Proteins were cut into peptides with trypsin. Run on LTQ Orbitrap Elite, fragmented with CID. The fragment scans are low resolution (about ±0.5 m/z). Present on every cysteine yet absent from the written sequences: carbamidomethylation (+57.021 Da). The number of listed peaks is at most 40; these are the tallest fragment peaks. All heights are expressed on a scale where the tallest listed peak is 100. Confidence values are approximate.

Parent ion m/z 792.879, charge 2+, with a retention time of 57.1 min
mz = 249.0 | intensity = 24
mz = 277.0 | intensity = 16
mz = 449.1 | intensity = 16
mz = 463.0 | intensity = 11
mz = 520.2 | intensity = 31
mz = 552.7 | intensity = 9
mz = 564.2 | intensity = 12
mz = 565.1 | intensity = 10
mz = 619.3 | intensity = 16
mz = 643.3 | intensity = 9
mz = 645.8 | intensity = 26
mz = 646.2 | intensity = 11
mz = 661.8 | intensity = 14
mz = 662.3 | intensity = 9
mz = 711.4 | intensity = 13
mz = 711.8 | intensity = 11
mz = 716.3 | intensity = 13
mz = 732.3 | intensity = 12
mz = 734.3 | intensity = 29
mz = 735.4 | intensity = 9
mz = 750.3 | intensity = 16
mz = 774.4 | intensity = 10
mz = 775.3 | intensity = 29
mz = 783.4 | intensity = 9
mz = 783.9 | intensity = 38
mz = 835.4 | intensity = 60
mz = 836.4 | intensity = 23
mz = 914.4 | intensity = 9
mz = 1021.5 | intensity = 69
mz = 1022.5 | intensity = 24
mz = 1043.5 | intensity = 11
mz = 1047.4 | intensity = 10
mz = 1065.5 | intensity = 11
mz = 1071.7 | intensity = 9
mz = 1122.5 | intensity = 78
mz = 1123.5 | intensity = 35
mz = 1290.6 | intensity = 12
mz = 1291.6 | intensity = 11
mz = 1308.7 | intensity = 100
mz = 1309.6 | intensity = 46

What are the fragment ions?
{"a2": 249.0, "b2": 277.0, "y4": 449.1, "b4": 463.0, "y5": 520.2, "b5": 564.2, "y6": 619.3, "y13^2+": 711.4, "y7-H2O": 716.3, "b6-H2O": 732.3, "y7": 734.3, "y7 13C": 735.4, "b6": 750.3, "parent-H2O^2+": 783.9, "y8": 835.4, "y8 13C": 836.4, "y9": 1021.5, "y9 13C": 1022.5, "b9-H2O": 1047.4, "b9": 1065.5, "y10": 1122.5, "y10 13C": 1123.5, "y12-H2O": 1290.6, "y12-H2O 13C": 1291.6, "y12": 1308.7, "y12 13C": 1309.6}

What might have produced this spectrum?
1. YIGETWTDVANTSK (0.99)

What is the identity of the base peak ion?
The peak at m/z 1308.7 is the ion y12, which here means the last 12 residues (GETWTDVANTSK), charge 1+.

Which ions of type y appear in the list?
y4, y5, y6, y7, y8, y9, y10, y12 and y13.

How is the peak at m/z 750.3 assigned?
The ion observed at m/z 750.3 is b6. It represents the first 6 residues (YIGETW), charge 1+.

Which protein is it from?
Ligand-gated channel (A4U53_07495, A0A179BDR7, Rhizobium leguminosarum), residues 647 to 660 (shared; other genes: 6).